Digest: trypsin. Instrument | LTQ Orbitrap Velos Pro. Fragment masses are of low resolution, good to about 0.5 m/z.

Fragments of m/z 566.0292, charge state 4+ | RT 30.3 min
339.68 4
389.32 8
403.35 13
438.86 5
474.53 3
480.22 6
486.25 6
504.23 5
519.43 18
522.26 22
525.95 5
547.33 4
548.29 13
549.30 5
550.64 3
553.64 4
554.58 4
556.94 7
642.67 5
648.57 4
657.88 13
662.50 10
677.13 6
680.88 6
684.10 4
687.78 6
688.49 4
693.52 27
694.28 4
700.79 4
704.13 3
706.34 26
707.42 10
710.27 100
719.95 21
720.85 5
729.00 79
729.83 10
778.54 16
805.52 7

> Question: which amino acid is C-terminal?
Aspartate, D.

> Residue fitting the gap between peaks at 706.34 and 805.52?
The gap amounts to 99.18; the matching residue is valine (V) at residue mass 99.07.

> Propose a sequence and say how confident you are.
* SIKETFVAATDHIYPHM[Oxidation]AVD	0.99

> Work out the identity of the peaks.
403.35 (b7++); 519.43 (y14+++); 657.88 (y11++); 693.52 (y12++); 706.34 (b6); 710.27 (b19+++); 719.95 (y13-H2O++ or y19-NH3+++); 729.00 (y13++); 778.54 (y14++); 805.52 (b7)

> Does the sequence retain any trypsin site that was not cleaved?
Yes, 1; the enzyme did not cut after K3.